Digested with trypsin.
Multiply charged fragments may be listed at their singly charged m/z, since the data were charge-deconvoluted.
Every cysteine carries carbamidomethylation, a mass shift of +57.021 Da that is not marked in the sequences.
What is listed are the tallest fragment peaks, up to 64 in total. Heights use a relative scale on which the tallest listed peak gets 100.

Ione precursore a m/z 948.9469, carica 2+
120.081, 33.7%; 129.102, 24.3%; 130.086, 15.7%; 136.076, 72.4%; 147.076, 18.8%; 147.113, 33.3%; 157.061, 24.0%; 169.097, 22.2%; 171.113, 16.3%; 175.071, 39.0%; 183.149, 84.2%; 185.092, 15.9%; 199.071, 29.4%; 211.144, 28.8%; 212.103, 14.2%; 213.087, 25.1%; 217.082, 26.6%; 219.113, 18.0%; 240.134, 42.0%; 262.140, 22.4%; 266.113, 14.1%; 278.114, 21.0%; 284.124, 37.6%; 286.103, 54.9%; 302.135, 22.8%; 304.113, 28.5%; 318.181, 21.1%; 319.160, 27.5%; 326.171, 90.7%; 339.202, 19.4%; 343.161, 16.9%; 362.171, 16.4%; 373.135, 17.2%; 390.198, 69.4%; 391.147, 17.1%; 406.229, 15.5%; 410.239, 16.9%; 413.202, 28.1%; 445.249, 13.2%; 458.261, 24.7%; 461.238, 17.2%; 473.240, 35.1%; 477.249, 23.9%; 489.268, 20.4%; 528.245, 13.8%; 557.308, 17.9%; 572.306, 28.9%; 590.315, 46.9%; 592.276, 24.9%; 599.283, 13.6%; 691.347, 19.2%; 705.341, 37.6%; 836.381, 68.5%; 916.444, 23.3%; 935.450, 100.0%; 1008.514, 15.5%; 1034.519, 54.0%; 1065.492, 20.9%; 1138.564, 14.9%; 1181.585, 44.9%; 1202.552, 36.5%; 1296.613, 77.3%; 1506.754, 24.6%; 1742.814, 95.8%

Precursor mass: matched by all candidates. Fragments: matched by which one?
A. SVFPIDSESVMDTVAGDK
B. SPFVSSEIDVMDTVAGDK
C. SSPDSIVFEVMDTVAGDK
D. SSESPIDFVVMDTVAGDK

Answer: D
Series b and y, matched ions: 9 for A, 10 for B, 10 for C and 16 for D.

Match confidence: 99%
Fragment annotation:
ion	m/z
immonium F	120.081
y1-H2O	129.102
y1-NH3	130.086
a2	147.076
y1	147.113
b2-H2O	157.061
internal VA	171.113
b2	175.071
internal PI-CO	183.149
internal SP	185.092
internal SE-H2O	199.071
internal PI	211.144
internal SE	217.082
y2	262.140
b3-H2O	286.103
y3-NH3	302.135
b3	304.113
y3	319.160
internal PID	326.171
internal VAGD	343.161
internal DFV	362.171
b4-H2O	373.135
y4	390.198
b4	391.147
internal SPID	413.202
internal DFVV	461.238
internal PIDF	473.240
internal FVVM	477.249
y5	489.268
y6-H2O	572.306
y6	590.315
y7	705.341
y8	836.381
y9	935.450
y10	1034.519
y11	1181.585
y12	1296.613
y14	1506.754